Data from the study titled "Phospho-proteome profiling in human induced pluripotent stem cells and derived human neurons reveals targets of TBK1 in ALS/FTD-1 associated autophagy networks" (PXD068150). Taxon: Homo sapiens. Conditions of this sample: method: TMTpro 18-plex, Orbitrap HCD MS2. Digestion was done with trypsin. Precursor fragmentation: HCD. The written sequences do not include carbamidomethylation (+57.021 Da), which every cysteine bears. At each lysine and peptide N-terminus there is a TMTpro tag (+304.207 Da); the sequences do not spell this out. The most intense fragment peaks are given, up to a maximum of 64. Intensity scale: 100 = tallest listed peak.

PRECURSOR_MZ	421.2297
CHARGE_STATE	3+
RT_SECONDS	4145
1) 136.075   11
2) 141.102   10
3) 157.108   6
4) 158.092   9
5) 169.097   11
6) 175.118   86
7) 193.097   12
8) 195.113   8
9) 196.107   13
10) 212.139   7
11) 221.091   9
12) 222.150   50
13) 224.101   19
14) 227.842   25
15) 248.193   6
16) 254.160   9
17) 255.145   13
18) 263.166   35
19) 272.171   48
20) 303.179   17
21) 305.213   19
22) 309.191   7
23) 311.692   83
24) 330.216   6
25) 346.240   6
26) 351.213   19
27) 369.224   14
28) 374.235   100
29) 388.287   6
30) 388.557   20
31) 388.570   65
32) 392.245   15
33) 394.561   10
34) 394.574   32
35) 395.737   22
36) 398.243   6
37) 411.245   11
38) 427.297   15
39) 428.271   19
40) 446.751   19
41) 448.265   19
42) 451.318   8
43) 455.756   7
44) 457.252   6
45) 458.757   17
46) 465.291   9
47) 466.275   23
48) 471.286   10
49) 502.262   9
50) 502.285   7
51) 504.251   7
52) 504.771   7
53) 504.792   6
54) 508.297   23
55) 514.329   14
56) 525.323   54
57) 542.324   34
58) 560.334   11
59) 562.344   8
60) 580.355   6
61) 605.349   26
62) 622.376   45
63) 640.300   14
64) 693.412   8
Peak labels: int(PA-CO) 141.102; y1-H2O 157.108; y1-NH3 158.092; int(PA) 169.097; y1 175.118; int(PP) 195.113; y2-H2O 254.160; y2-NH3 255.145; y4++ 263.166; y2 272.171; y5-NH3++ 303.179; whole tag 305.213; y5++ 311.692; y3-H2O 351.213; y3 369.224; parent-H3PO4+++ 388.570; y7++ 395.737; b5-H3PO4++ 398.243; int(PRPP) 448.265; b2-H3PO4 471.286; y4-NH3 508.297; y4 525.323; b3-H3PO4 542.324; y5-NH3 605.349; y5 622.376; b3 640.300; y6 693.412
Interpretation: S(ph)PAPRPPR
Reliability: secure
PTMs: phosphorylation on S1; Error: +0.6 ppm; Share of listed intensity explained: 56%; Backbone bonds with an ion: 7 of 7; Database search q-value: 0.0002; Neutral mass: 1260.667 Da; Order not shown by the fragments: none